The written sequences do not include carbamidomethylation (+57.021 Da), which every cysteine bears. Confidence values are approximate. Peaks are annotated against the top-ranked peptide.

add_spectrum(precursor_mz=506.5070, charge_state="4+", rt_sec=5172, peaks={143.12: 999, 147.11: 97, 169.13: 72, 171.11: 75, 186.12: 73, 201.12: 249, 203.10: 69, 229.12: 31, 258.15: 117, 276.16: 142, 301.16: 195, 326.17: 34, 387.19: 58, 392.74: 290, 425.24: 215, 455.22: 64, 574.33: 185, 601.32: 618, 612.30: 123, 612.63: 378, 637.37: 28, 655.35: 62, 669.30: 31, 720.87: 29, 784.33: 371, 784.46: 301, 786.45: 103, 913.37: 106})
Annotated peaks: {"147.11": "y1", "276.16": "y2", "203.10": "y3++", "601.32": "y5", "301.16": "y5++", "786.45": "y7", "655.35": "y12++", "720.87": "y13++", "171.11": "b2", "258.15": "y2-H2O", "387.19": "y3-H2O", "143.12": "a2", "186.12": "int. GK", "201.12": "int. SI", "229.12": "int. VE", "326.17": "int. PVE", "455.22": "int. PVEE"}
Candidate: GIQFHMHGSIEGKPVEEK - 0.90
Theoretical neutral mass: 2021.9993 Da
Error: -0.2 ppm
Explained intensity: 59%
Bond coverage: 8 of 17
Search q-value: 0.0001
Source protein: DUF5064 domain-containing protein (PP_0998, Q88P55)
Protein positions: 60-77
Species: Pseudomonas putida
Precursor neutral mass: 2021.999 Da
Residues the ladder does not order: G1-I2, Q3-H5, H7-E11, G12-K13, P14-V15

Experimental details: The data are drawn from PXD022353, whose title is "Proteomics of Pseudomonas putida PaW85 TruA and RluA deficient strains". The sample was sourced from Pseudomonas putida KT2440. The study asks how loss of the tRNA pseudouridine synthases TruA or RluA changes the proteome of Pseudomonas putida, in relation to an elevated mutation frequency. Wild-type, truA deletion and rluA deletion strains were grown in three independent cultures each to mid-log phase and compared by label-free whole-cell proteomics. Conditions of this sample: strain: PaW85 (KT2440 isogenic); material: whole cells; genotype: rluA deletion; medium: M9 glucose + casamino acids; time: mid-log phase. Digestion: trypsin. Analysis was carried out on LTQ Orbitrap XL.